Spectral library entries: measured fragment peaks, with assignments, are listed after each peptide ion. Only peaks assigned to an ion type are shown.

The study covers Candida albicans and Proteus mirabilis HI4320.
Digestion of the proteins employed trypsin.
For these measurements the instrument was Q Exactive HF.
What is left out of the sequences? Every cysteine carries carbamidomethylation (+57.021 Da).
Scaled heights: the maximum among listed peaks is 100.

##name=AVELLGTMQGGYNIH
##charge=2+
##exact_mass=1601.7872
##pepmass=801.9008
# Peak m/z|I(rel)|Ion
136.076|27.4|imm Y
143.118|82.0|a2
156.077|62.9|y1
171.113|100.0|b2
199.181|10.3|LL-28 internal
200.139|9.9|NI-28 internal
201.122|9.4|VE-28 internal
215.139|22.1|EL-28 internal
227.175|8.0|LL internal
228.135|9.5|NI internal
229.119|15.6|VE internal
243.134|18.5|EL internal
251.150|10.1|y2-18
269.160|10.9|y2
272.162|7.2|a3
278.115|7.1|YN internal
284.199|11.5|LLG internal
300.155|92.3|b3
342.203|8.5|VEL internal
361.153|8.5|TMQ internal
383.204|26.0|y3
385.246|10.8|a4
413.239|20.9|b4
546.262|7.0|y4
660.315|18.2|y6
771.341|14.3|y7-17
1077.477|15.0|y10
1190.573|9.1|y11
Posterior probability: 0.99

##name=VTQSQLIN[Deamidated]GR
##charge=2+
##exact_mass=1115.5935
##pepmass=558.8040
# Peak m/z|I(rel)|Ion
158.092|14.7|y1-17
173.129|22.0|a2
175.119|39.6|y1
183.113|14.2|b2-18
198.087|11.4|QS-18 internal
201.123|12.1|b2
212.103|4.4|TQ-18 internal
215.115|8.4|y2-17
216.098|19.6|QS internal
227.176|4.6|LI internal
229.119|4.0|IN[Deamidated] internal
230.114|12.5|TQ internal
232.141|100.0|y2
311.173|10.8|b3-18
326.147|5.7|QSQ-18 internal
329.184|10.5|b3
330.141|8.0|y3-17
344.156|4.2|QSQ internal
347.167|34.0|y3
449.741|4.3|y8-18^2+
460.253|28.7|y4
573.335|30.8|y5
684.371|10.5|y6-17
701.393|18.2|y6
788.427|63.5|y7
899.465|10.9|y8-17
916.483|18.7|y8
1017.524|6.2|y9
Posterior probability: 0.99

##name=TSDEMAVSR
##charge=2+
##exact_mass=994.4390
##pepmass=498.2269
# Peak m/z|I(rel)|Ion
158.092|29.4|y1-17
161.092|97.2|a2
171.076|26.3|b2-18
175.090|9.1|MA-28 internal
175.119|100.0|y1
185.055|9.7|SD-18 internal
189.086|26.3|b2
203.066|21.6|SD internal
203.086|15.1|MA internal
217.081|14.1|DE-28 internal
245.076|35.4|DE internal
245.124|32.2|y2-17
262.151|31.9|y2
286.103|18.7|b3-18
302.155|8.1|MAV internal
304.113|12.8|b3
361.220|24.8|y3
376.115|18.3|DEM internal
432.258|91.6|y4
447.152|18.0|DEMA internal
563.298|98.3|y5
674.327|17.0|y6-18
692.340|72.2|y6
789.352|8.0|y7-18
807.366|79.7|y7
894.398|31.6|y8
Posterior probability: 0.99

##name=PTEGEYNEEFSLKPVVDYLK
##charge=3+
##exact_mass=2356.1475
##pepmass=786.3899
# Peak m/z|I(rel)|Ion
120.081|59.6|imm F
129.102|100.0|y1-18
130.086|33.4|y1-17
136.076|73.9|imm Y
147.113|40.4|y1
171.113|48.6|a2
181.097|39.0|b2-18
199.108|29.6|b2
242.186|14.0|y2-18
260.197|27.5|y2
288.118|11.2|TEG internal
296.197|16.6|PVV internal
310.140|19.5|b3-18
373.136|15.5|NEE internal
378.167|11.2|VDY internal
407.157|10.3|EYN internal
411.226|41.9|PVVD internal
423.260|30.8|y3
514.215|17.7|b5
538.288|23.4|y4
574.288|23.1|PVVDY internal
637.354|17.9|y5
677.271|13.4|b6
687.370|10.5|PVVDYL internal
815.465|14.1|y7-18
833.476|92.5|y7
961.573|19.2|y8
1161.698|11.6|y10
Posterior probability: 0.99